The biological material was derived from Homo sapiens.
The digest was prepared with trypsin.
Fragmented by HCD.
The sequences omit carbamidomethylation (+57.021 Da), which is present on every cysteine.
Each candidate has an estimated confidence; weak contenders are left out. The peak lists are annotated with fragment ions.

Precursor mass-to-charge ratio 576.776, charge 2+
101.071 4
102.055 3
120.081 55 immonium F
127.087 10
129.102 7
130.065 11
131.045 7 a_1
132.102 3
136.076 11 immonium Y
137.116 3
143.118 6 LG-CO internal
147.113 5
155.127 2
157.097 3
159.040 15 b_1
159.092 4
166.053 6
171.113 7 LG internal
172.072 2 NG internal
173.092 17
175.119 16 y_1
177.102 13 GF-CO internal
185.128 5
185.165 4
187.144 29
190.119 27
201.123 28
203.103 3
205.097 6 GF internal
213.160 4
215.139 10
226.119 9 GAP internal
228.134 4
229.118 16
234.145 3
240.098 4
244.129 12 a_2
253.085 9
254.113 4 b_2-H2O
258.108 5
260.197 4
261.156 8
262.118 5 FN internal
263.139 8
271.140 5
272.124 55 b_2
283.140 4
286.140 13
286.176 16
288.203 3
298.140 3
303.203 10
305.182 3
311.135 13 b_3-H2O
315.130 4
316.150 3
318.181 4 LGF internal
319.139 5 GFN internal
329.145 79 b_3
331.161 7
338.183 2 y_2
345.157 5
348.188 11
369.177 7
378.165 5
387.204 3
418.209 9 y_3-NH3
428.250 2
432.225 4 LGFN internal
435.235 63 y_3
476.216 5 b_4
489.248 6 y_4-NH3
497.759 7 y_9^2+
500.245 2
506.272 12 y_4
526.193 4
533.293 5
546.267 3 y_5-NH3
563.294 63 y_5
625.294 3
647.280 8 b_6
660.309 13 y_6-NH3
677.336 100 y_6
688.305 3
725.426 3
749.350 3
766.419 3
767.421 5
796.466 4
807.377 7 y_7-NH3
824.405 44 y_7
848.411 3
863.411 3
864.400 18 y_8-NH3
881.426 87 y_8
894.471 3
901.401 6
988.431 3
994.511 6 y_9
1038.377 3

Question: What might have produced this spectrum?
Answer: (carb)-DLGFNGAPYR, probability 0.99